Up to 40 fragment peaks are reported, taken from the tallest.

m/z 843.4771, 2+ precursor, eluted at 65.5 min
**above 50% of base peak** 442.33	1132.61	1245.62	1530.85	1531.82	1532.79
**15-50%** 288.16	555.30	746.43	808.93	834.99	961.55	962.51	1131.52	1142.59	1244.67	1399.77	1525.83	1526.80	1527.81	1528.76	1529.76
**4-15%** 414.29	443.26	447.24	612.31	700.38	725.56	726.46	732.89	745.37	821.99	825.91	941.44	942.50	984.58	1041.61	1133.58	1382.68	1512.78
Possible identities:
1) (+304.21)-HLGLSEVTGAELR - 85%
2) (+304.21)-HIGLSEVAADTIR - 10%
Molecular formula: C67[13C]7H125N19[15N]2O23
Monoisotopic mass: 1684.9433 Da
Error: -2.1 ppm
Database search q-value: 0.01
Neutral mass: 1684.940 Da
Residues whose order the peaks leave open: S5-E6, V7-E11, L12-R13
Peak labels, assuming the first: y2 = 288.16, a1 = 414.29, b1 = 442.33, b1 iso1 = 443.26, b2 = 555.30, b3 = 612.31, b4 = 725.56, y7 = 745.37, b6 = 941.44, y9 = 961.55, y11 = 1131.52, y12 = 1244.67

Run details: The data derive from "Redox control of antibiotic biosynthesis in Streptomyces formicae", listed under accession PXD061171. The biological source of the sample is Streptomyces formicae. Conditions of this sample: material: whole-cell biomass; medium: SFM agar; time: 5 days growth. Proteolysis: trypsin. The peptide ions were fragmented by CID; the mass spectrometer was Orbitrap Eclipse. Fragment m/z values are accurate only to about 0.5.